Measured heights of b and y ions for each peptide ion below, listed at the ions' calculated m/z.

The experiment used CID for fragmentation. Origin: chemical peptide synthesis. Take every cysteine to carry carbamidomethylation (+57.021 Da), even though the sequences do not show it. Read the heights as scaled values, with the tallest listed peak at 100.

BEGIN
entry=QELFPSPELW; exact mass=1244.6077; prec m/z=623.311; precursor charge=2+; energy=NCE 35
Product m/z  rel. int.  annotation
1117.5564  7  y9
1041.5251  100  b9
988.5139  5  y8
928.4411  22  b8
875.4298  8  y7
799.3985  2  b7
728.3614  76  y6
702.3457  29  b6
631.3086  1  y5
544.2766  43  y4
518.2609  41  b4
447.2238  4  y3
371.1925  20  b3
318.1812  15  y2
258.1085  3  b2
205.0972  34  y1
END

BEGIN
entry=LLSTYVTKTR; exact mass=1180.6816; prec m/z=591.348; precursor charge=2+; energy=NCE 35
Product m/z  rel. int.  annotation
1068.6047  1  y9
1007.5771  3  b9
955.5208  71  y8
906.5295  3  b8
868.4887  16  y7
778.4345  1  b7
767.4410  26  y6
677.3868  2  b6
604.3777  32  y5
578.3184  6  b5
534.8060  28  y9²⁺
505.3093  25  y4
504.2922  8  b9²⁺
478.2640  100  y8²⁺
453.7684  1  b8²⁺
434.7480  7  y7²⁺
415.2551  1  b4
404.2616  7  y3
384.2242  8  y6²⁺
314.2074  3  b3
302.6925  1  y5²⁺
276.1666  9  y2
227.1754  15  b2
175.1190  1  y1
END

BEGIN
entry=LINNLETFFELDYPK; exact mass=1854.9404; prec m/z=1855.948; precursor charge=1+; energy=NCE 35
Product m/z  rel. int.  annotation
1742.8635  28  y14
1709.8422  27  b14
1612.7893  22  b13
1449.7261  12  b12
1288.6096  19  y10
1221.6150  30  b10
1159.5670  54  y9
1092.5724  45  b9
1058.5193  82  y8
945.5040  40  b8
911.4509  100  y7
798.4356  14  b7
764.3825  81  y6
697.3879  16  b6
END

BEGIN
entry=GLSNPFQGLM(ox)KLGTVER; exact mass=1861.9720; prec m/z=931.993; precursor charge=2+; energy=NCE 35
Product m/z  rel. int.  annotation
1692.8738  1  y15
1688.8677  8  b16
1605.8418  1  y14
1559.8251  4  b15
1491.7988  14  y13
1460.7566  4  b14
1394.7461  6  y12
1359.7090  4  b13
1302.6875  15  b12
1247.6776  19  y11
1189.6034  6  b11
1119.6190  46  y10
1062.5975  10  y9
1061.5084  5  b10
949.5135  12  y8
914.4730  85  b9
903.4825  8  y16²⁺
846.9406  47  y15²⁺
803.4245  37  y14²⁺
802.4781  24  y7
801.3890  8  b8
780.4161  2  b15²⁺
746.4030  100  y13²⁺
744.3675  14  b7
730.8820  2  b14²⁺
697.8766  4  y12²⁺
680.3581  3  b13²⁺
674.3832  31  y6
651.8474  2  b12²⁺
624.3425  2  y11²⁺
616.3090  11  b6
595.3054  1  b11²⁺
561.2991  51  y5
560.3132  1  y10²⁺
504.2776  7  y4
475.2604  1  y8²⁺
469.2405  2  b5
403.2299  6  y3
372.1878  1  b4
304.1616  4  y2
END

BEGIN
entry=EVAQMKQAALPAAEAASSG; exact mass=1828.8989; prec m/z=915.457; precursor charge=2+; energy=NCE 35
Product m/z  rel. int.  annotation
1667.8422  1  b17
1601.7952  1  y17
1580.8101  1  b16
1530.7581  1  y16
1509.7729  1  b15
1438.7358  5  b14
1402.6995  2  y15
1309.6932  5  b13
1271.6591  3  y14
1238.6561  4  b12
1167.6190  1  b11
1143.5641  2  y13
1070.5663  93  b10
1015.5055  2  y12
957.4822  20  b9
944.4683  4  y11
886.4451  7  b8
873.4312  23  y10
815.4080  3  b7
790.9087  16  b16²⁺
765.8827  2  y16²⁺
760.3472  100  y9
755.3901  9  b15²⁺
719.8716  4  b14²⁺
701.8534  1  y15²⁺
687.3494  2  b6
663.2944  1  y8
655.3503  1  b13²⁺
636.3331  1  y14²⁺
619.8317  1  b12²⁺
592.2573  2  y7
584.3132  1  b11²⁺
559.2545  2  b5
521.2202  2  y6
479.2448  1  b9²⁺
428.2140  1  b4
392.1776  1  y5
321.1405  1  y4
300.1554  1  b3
END

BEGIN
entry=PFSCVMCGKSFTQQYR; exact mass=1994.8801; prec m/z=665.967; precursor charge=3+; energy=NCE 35
Product m/z  rel. int.  annotation
1405.6351  1  y11
1402.5952  1  b12
1301.5476  1  b11
1274.5946  1  y10
1154.4791  1  b10
1114.5640  2  y9
1067.4471  1  b9
1057.5425  1  y8
949.9210  27  y15²⁺
939.3522  1  b8
929.4476  10  y7
911.3915  2  b15²⁺
882.3307  2  b7
876.3867  100  y14²⁺
842.4155  6  y6
832.8707  17  y13²⁺
829.8598  1  b14²⁺
752.8554  9  y12²⁺
722.3000  3  b6
703.3212  14  y11²⁺
701.8013  1  b12²⁺
695.3471  9  y5
637.8010  13  y10²⁺
594.2994  5  y4
591.2595  5  b5
577.7432  3  b10²⁺
557.7856  3  y9²⁺
534.2272  1  b9²⁺
529.2749  2  y8²⁺
492.1911  3  b4
466.2408  2  y3
465.2274  1  y7²⁺
348.1772  1  y5²⁺
338.1823  2  y2
332.1605  2  b3
245.1284  6  b2
END

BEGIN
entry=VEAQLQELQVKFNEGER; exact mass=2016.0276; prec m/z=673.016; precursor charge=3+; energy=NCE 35
Product m/z  rel. int.  annotation
1413.7737  1  b12
1219.6429  1  y10
1138.6102  2  b10
1106.5588  1  y9
1039.5419  1  b9
978.5003  1  y8
959.4869  8  y16²⁺
921.9653  1  b16²⁺
911.4833  2  b8
894.9656  100  y15²⁺
879.4319  1  y7
859.4470  17  y14²⁺
857.4440  1  b15²⁺
828.9332  1  b14²⁺
798.3992  1  b7
795.4177  28  y13²⁺
764.4119  1  b13²⁺
751.3369  3  y6
738.8757  24  y12²⁺
707.3904  1  b12²⁺
674.8464  1  y11²⁺
633.8563  1  b11²⁺
610.3251  6  y10²⁺
604.2686  1  y5
553.7831  6  y9²⁺
541.2980  3  b5
490.2256  4  y4
489.7538  4  y8²⁺
440.2196  3  y7²⁺
428.2140  2  b4
376.1721  1  y6²⁺
361.1830  1  y3
304.1616  1  y2
302.6379  1  y5²⁺
300.1554  2  b3
229.1183  7  b2
END

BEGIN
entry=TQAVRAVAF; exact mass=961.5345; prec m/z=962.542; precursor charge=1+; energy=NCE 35
Product m/z  rel. int.  annotation
861.4941  4  y8
797.4628  100  b8
733.4355  14  y7
726.4257  27  b7
662.3984  17  y6
627.3573  21  b6
563.3300  21  y5
556.3202  65  b5
407.2289  3  y4
400.2191  13  b4
301.1506  15  b3
END

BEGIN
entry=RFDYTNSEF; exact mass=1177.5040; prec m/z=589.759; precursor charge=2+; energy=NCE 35
Product m/z  rel. int.  annotation
1013.4323  100  b8
884.3897  23  b7
875.3417  1  y7
797.3577  27  b6
760.3148  3  y6
683.3148  13  b5
597.2515  2  y5
582.2671  13  b4
507.2198  49  b8²⁺
496.2038  5  y4
442.6985  11  b7²⁺
419.2037  5  b3
399.1825  1  b6²⁺
382.1609  7  y3
342.1610  1  b5²⁺
304.1768  2  b2
295.1288  5  y2
166.0863  3  y1
END

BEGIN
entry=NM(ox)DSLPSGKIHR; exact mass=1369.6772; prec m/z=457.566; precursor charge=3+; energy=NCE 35
Product m/z  rel. int.  annotation
994.5792  1  y9
946.4299  1  b9
907.5472  1  y8
818.3349  1  b8
794.4631  1  y7
761.3134  1  b7
697.4104  1  y6
674.2814  1  b6
628.8244  9  y11²⁺
610.3784  1  y5
598.7900  4  b11²⁺
577.2286  3  b5
555.3067  100  y10²⁺
553.3569  4  y4
530.2606  1  b10²⁺
497.7932  27  y9²⁺
464.1446  1  b4
454.2773  1  y8²⁺
425.2619  39  y3
397.7352  18  y7²⁺
377.1125  3  b3
349.2088  3  y6²⁺
312.1779  1  y2
305.6928  1  y5²⁺
277.1821  2  y4²⁺
262.0856  12  b2
213.1346  1  y3²⁺
175.1190  2  y1
156.5926  1  y2²⁺
END

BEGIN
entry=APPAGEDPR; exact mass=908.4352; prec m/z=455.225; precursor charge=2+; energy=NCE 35
Product m/z  rel. int.  annotation
838.4053  1  y8
741.3526  29  y7
735.3308  1  b8
644.2998  2  y6
638.2780  91  b7
573.2627  5  y5
523.2511  1  b6
516.2413  1  y4
419.7063  5  y8²⁺
394.2085  1  b5
387.1987  1  y3
371.1799  8  y7²⁺
337.1870  3  b4
272.1717  100  y2
266.1499  1  b3
258.6243  1  y4²⁺
175.1190  2  y1
169.0972  6  b2
END

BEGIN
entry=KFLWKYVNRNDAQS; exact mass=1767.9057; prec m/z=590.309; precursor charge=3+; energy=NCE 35
Product m/z  rel. int.  annotation
1535.8118  1  b12
1380.6655  1  y11
1235.7048  1  b9
1194.5862  1  y10
1079.6036  1  b8
1066.4912  3  y9
965.5607  1  b7
903.4279  2  y8
866.4923  1  b6
832.4388  44  b13²⁺
820.9126  100  y13²⁺
804.3595  5  y7
768.4095  38  b12²⁺
747.3784  25  y12²⁺
732.8909  21  b11²⁺
703.4290  3  b5
690.8364  5  y11²⁺
675.3775  3  b10²⁺
618.3560  2  b9²⁺
597.7968  1  y10²⁺
575.3340  7  b4
540.3055  5  b8²⁺
534.2155  13  y5
533.7493  23  y9²⁺
483.2840  4  b7²⁺
452.2176  1  y8²⁺
433.7498  1  b6²⁺
420.1725  2  y4
389.2547  2  b3
352.2181  1  b5²⁺
305.1456  1  y3
288.1707  1  b4²⁺
276.1707  1  b2
234.1084  1  y2
195.1310  1  b3²⁺
END

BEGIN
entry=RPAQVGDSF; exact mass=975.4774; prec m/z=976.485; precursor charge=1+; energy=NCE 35
Product m/z  rel. int.  annotation
820.3835  3  y8
811.4057  7  b8
724.3737  100  b7
723.3308  1  y7
652.2937  6  y6
609.3467  3  b6
552.3253  1  b5
524.2351  2  y5
453.2568  1  b4
368.1452  1  y3
325.1983  1  b3
END

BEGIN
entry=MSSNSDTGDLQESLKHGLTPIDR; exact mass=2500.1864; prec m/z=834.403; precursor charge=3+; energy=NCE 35
Product m/z  rel. int.  annotation
1606.8911  1  y14
1593.7061  4  b15
1493.8070  1  y13
1465.6111  2  b14
1352.5271  1  b13
1265.4950  5  b12
1236.7059  2  y11
1185.5802  39  y22²⁺
1164.0447  32  b22²⁺
1149.6738  6  y10
1142.0642  70  y21²⁺
1136.4524  5  b11
1106.5311  4  b21²⁺
1098.5482  58  y20²⁺
1049.9891  13  b20²⁺
1041.5267  64  y19²⁺
1036.5898  6  y9
1008.3939  5  b10
998.0107  93  y18²⁺
950.9389  9  b18²⁺
940.4973  100  y17²⁺
908.4948  20  y8
895.3098  9  b9
894.3969  7  b17²⁺
889.9734  75  y16²⁺
865.8862  4  b16²⁺
861.4626  16  y15²⁺
803.9492  81  y14²⁺
797.3567  18  b15²⁺
780.2828  8  b8
771.4359  39  y7
747.4072  11  y13²⁺
723.2614  5  b7
714.4145  6  y6
683.3779  10  y12²⁺
622.2137  14  b6
618.8566  16  y11²⁺
601.3304  14  y5
575.3406  2  y10²⁺
518.7985  8  y9²⁺
507.1868  4  b5
500.2827  14  y4
454.7511  17  y8²⁺
420.1548  5  b4
403.2299  2  y3
386.2216  5  y7²⁺
306.1118  2  b3
290.1459  1  y2
END